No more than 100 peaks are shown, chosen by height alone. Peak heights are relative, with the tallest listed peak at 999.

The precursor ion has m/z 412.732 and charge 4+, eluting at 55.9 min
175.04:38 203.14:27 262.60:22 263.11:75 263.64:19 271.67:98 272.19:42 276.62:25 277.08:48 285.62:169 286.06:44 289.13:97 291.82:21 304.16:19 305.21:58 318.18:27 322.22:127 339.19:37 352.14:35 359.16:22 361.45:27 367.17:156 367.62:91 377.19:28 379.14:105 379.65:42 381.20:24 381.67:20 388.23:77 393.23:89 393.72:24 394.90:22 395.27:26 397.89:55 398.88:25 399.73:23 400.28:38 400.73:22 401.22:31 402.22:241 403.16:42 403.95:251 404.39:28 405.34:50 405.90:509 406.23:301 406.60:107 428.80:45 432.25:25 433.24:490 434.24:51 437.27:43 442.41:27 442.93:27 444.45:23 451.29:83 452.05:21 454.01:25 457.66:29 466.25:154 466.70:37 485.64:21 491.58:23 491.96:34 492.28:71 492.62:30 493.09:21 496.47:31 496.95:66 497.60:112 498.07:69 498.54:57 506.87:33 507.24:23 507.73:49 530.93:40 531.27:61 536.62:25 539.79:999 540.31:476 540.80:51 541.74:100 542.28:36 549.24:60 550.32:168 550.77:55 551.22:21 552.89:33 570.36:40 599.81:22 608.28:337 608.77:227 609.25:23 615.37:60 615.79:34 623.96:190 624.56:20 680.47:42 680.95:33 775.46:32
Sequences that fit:
1) [+304.2071]-QHFRPEFLNR: 0.99
PTMs: a TMTpro tag on the N-terminus
Chemical formula: C69[13C]7H115N21[15N]2O18
Intensity explained: 45%
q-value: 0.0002
Stretches of unproven order: P5-E6
Identified fragments:
175.04 y1
285.62 b2^2
289.13 y2
379.14 y6-H2O^2
402.22 y3
403.16 y3 isotope
405.90 y9^3
433.24 b1
434.24 b1 isotope
466.25 y7^2
539.79 y8^2
541.74 b6-NH3^2 or b6-H2O^2
549.24 y4
550.32 b6^2
570.36 b2
608.28 y9^2
623.96 b7^2
775.46 y6

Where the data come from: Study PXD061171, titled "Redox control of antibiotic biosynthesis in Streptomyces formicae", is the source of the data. The biological material was derived from Streptomyces formicae. Sample details: material: whole-cell biomass; medium: SFM agar; time: 5 days growth. The proteins were cleaved with trypsin. Fragmentation was carried out by CID, with Orbitrap Eclipse as the instrument. MS2 resolution: low (0.5 m/z tolerance).